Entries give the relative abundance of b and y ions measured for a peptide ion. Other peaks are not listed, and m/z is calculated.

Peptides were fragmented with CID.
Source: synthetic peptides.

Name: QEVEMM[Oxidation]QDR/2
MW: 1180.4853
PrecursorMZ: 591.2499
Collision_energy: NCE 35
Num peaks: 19
175.12 5 y(1)
258.11 7 b(2)
283.12 1 y(4)++
290.15 10 y(2)
348.64 1 y(5)++
357.18 21 b(3)
413.17 10 y(6)++
418.20 26 y(3)
462.70 24 y(7)++
486.22 8 b(4)
527.22 5 y(8)++
565.24 36 y(4)
617.26 3 b(5)
696.28 61 y(5)
764.30 4 b(6)
825.32 100 y(6)
924.39 14 y(7)
1007.38 6 b(8)
1053.43 1 y(8)

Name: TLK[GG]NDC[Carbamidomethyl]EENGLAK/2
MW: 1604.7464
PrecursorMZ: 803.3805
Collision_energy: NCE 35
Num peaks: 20
331.23 1 y(3)
388.26 6 y(4)
457.28 21 b(3)
502.30 6 y(5)
571.32 3 b(4)
631.34 7 y(6)
686.35 7 b(5)
696.31 100 y(11)++
752.86 7 y(12)++
760.38 6 y(7)
846.38 2 b(6)
920.41 14 y(8)
975.42 3 b(7)
1035.44 14 y(9)
1104.46 4 b(8)
1149.48 33 y(10)
1218.51 2 b(9)
1388.61 4 b(11)
1391.62 3 y(11)
1459.65 4 b(12)

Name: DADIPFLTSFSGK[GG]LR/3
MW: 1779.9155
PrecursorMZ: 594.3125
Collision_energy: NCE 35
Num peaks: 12
187.07 4 b(2)
302.10 20 b(3)
415.18 14 b(4)
505.27 1 y(8)++
530.34 2 y(3)
561.82 1 y(9)++
587.36 1 y(4)
635.35 2 y(10)++
674.39 3 y(5)
683.88 100 y(11)++
740.42 9 y(12)++
797.93 71 y(13)++

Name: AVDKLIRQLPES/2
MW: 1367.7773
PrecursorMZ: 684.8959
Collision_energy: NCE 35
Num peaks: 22
332.15 34 y(3)
398.76 2 b(7)++
414.23 3 b(4)
445.23 4 y(4)
462.78 1 b(8)++
519.33 8 b(9)++
527.32 9 b(5)
542.33 11 y(9)++
567.85 6 b(10)++
573.29 1 y(5)
599.84 12 y(10)++
632.37 25 b(11)++
640.40 10 b(6)
649.38 3 y(11)++
729.39 15 y(6)
796.50 6 b(7)
842.47 19 y(7)
924.56 7 b(8)
955.56 15 y(8)
1037.65 100 b(9)
1083.65 1 y(9)
1198.68 2 y(10)

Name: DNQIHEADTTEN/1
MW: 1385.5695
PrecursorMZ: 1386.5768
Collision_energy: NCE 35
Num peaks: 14
471.22 3 b(4)
608.28 19 b(5)
650.26 3 y(6)
737.32 56 b(6)
779.31 2 y(7)
808.36 37 b(7)
916.36 42 y(8)
923.39 48 b(8)
1024.43 22 b(9)
1029.45 4 y(9)
1125.48 15 b(10)
1157.51 4 y(10)
1254.52 100 b(11)
1271.55 41 y(11)

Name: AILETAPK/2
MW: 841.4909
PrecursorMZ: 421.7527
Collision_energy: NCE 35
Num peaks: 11
185.13 28 b(2)
244.17 5 y(2)
298.21 6 b(3)
315.20 3 y(3)
329.69 10 y(6)++
386.23 4 y(7)++
416.25 4 y(4)
528.30 2 b(5)
545.29 15 y(5)
599.34 3 b(6)
658.38 100 y(6)

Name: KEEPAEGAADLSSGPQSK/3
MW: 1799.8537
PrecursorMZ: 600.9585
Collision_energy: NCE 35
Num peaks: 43
234.14 9 y(2)
242.62 1 b(4)++
258.14 3 b(2)
278.14 1 b(5)++
302.16 2 y(6)++
342.66 3 b(6)++
345.67 3 y(7)++
362.20 2 y(3)
371.17 4 b(7)++
387.19 8 b(3)
402.22 7 y(8)++
406.69 13 b(8)++
442.21 18 b(9)++
459.26 53 y(4)
459.73 11 y(9)++
484.24 3 b(4)
495.25 7 y(10)++
499.72 27 b(10)++
516.28 89 y(5)
530.77 3 y(11)++
555.28 7 b(5)
556.27 100 b(11)++
559.28 9 y(12)++
623.80 1 y(13)++
643.30 66 b(13)++
659.32 2 y(14)++
671.81 52 b(14)++
684.32 9 b(6)
690.34 73 y(7)
707.84 5 y(15)++
720.34 4 b(15)++
741.34 7 b(7)
772.37 6 y(16)++
784.37 44 b(16)++
803.43 10 y(8)
812.38 18 b(8)
827.88 37 b(17)++
836.89 8 y(17)++
883.42 8 b(9)
918.45 11 y(9)
989.49 4 y(10)
998.44 15 b(10)
1111.53 3 b(11)

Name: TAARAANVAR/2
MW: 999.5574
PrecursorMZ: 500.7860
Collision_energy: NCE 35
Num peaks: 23
173.09 14 b(2)
175.12 57 y(1)
244.13 4 b(3)
246.16 10 y(2)
265.66 2 y(5)++
271.66 3 b(6)++
328.68 4 b(7)++
345.22 8 y(3)
378.21 7 b(8)++
379.23 10 y(7)++
400.23 30 b(4)
413.73 4 b(9)++
414.74 60 y(8)++
450.26 6 y(9)++
459.27 18 y(4)
471.27 17 b(5)
530.30 34 y(5)
542.30 11 b(6)
601.34 79 y(6)
656.35 21 b(7)
755.42 50 b(8)
826.45 100 b(9)
828.48 7 y(8)

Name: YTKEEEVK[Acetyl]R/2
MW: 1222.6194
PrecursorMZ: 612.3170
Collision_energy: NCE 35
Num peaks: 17
175.12 1 y(1)
265.12 3 b(2)
345.22 8 y(2)
393.21 5 b(3)
444.29 15 y(3)
480.26 100 y(7)++
522.26 23 b(4)
530.79 23 y(8)++
573.34 20 y(4)
651.30 6 b(5)
702.38 45 y(5)
780.34 6 b(6)
831.42 70 y(6)
879.41 4 b(7)
959.52 19 y(7)
1049.52 6 b(8)
1060.56 1 y(8)

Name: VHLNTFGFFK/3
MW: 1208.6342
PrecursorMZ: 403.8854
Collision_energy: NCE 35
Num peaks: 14
221.13 2 y(3)++
249.64 4 y(4)++
283.16 4 b(5)++
294.18 3 y(2)
323.17 6 y(5)++
356.69 26 b(6)++
373.70 1 y(6)++
385.20 3 b(7)++
441.25 5 y(3)
464.26 3 b(4)
498.27 100 y(4)
565.31 13 b(5)
645.34 4 y(5)
712.38 1 b(6)